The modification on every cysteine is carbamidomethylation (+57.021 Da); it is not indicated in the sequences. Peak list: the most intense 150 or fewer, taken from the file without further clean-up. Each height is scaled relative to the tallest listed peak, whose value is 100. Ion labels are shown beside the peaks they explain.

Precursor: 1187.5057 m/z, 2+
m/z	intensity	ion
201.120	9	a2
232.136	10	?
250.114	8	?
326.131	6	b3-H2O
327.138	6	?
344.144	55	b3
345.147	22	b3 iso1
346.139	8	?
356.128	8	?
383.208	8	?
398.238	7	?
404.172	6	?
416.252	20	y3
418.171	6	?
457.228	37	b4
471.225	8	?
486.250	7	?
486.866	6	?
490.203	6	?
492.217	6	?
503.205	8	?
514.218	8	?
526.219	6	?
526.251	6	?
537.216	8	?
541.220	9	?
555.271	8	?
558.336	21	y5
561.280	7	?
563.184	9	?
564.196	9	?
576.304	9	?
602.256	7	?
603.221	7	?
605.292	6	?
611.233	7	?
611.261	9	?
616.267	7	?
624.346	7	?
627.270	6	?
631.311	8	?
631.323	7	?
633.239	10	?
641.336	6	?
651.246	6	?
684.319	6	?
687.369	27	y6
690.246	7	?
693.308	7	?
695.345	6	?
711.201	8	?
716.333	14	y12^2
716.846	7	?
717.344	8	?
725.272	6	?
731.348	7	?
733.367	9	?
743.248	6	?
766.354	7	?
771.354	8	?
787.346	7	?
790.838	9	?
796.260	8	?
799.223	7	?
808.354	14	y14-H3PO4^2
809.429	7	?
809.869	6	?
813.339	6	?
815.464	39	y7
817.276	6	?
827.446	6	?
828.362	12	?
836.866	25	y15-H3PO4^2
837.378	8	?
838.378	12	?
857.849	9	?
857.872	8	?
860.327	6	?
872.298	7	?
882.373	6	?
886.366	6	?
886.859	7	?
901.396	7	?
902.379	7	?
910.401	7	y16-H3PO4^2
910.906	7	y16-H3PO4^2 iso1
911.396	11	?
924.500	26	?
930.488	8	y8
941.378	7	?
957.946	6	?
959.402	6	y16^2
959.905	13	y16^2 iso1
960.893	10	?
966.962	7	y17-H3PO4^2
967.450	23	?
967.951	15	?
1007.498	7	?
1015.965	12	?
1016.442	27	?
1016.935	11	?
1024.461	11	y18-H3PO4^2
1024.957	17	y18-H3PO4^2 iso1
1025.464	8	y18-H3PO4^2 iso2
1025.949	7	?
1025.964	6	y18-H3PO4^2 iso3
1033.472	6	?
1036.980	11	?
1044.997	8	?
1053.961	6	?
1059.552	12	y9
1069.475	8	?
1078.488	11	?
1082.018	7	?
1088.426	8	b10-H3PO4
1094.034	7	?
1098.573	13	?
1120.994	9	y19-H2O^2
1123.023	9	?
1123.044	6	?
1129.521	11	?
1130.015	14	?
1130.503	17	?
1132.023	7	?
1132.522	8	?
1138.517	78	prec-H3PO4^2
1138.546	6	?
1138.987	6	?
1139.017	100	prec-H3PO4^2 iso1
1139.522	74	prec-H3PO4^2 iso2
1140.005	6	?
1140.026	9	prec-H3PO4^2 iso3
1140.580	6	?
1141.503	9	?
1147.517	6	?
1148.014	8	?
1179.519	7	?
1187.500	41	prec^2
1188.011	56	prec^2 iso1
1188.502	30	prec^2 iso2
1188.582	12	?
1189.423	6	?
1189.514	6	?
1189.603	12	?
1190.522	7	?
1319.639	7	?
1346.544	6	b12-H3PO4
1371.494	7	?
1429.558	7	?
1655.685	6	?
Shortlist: {"DIDLFGS(ph)DNEEEDKEAAQLR": 0.99}
Modifications: phosphorylation on S7; Formula: C95H149N26O43P; Calculated mass: 2373.0009 Da; Explained intensity: 45%; Backbone bonds with an ion: 9 of 19; Protein match: Elongation factor 1-delta (EEF1D, P29692); Species: Homo sapiens

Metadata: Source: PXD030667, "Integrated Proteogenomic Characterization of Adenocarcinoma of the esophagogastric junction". Biological source: Homo sapiens. The protease used was trypsin. Mass spectrometer used: autoflex.